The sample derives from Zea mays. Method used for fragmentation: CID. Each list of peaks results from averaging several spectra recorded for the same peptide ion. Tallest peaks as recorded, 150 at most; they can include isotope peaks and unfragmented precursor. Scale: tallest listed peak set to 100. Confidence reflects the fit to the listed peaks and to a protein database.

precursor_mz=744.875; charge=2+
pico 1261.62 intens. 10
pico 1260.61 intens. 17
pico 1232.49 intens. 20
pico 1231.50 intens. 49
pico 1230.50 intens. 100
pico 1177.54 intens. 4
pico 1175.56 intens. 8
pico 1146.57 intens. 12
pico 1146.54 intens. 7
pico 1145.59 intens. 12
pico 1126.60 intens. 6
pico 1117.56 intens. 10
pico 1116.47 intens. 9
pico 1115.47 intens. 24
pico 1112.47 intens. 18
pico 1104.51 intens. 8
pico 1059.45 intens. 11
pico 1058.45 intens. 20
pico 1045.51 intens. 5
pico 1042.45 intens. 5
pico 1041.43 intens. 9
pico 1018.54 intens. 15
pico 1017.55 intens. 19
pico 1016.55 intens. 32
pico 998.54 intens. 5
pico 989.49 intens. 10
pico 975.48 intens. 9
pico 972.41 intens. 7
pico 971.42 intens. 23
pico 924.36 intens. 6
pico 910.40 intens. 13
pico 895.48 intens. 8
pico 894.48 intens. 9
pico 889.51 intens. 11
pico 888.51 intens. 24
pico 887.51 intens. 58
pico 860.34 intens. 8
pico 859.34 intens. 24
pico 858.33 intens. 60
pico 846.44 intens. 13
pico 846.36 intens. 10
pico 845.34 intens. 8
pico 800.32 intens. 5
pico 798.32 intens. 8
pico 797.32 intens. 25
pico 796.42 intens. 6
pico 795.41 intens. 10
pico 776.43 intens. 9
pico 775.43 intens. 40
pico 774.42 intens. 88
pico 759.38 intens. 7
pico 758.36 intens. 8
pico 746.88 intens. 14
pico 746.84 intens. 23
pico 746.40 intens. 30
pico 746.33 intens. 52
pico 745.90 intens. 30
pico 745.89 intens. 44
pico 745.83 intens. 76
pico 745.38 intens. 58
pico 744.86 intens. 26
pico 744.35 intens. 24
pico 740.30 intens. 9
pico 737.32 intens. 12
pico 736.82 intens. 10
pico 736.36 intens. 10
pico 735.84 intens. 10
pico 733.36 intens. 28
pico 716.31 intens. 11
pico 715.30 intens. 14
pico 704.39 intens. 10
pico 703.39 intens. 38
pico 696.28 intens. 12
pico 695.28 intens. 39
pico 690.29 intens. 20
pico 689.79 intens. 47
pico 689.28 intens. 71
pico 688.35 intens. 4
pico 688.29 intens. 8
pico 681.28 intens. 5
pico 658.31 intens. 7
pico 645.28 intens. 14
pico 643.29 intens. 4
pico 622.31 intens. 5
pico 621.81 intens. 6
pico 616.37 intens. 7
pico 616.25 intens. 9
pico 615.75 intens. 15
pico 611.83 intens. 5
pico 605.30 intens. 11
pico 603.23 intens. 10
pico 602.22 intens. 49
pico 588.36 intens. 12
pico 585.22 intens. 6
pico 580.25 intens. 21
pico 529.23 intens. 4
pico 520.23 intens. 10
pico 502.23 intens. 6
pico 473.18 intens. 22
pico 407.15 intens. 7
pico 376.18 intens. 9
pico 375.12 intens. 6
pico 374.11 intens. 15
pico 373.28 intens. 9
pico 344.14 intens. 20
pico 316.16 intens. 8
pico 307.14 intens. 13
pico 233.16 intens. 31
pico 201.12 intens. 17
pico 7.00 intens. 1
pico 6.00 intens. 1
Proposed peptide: DIDEEIADSQILK
Chance of being right: 0.99
Alternative assignments: none close
Modifications: none; Intensity explained: 31%; Backbone bonds with an ion: 8 of 12
Fragment assignments: 373.28 = y3; 588.36 = y5; 703.39 = y6; 774.42 = y7; 887.51 = y8; 1016.55 = y9; 1145.59 = y10; 1260.61 = y11; 344.14 = b3; 473.18 = b4; 602.22 = b5; 715.30 = b6; 998.54 = y9-H2O; 621.81 = y11-H2O++; 201.12 = a2; 736.36 = parent-NH3++; 744.86 = parent++; 374.11 = internal-DEE; 375.12 = internal-DEE isotope; 603.23 = b5 isotope; 622.31 = y11-H2O++ isotope; 704.39 = y6 isotope; 716.31 = b6 isotope; 775.43 = y7 isotope; 776.43 = y7 2nd isotope; 888.51 = y8 isotope; 889.51 = y8 2nd isotope; 1017.55 = y9 isotope; 1018.54 = y9 2nd isotope; 1261.62 = y11 isotope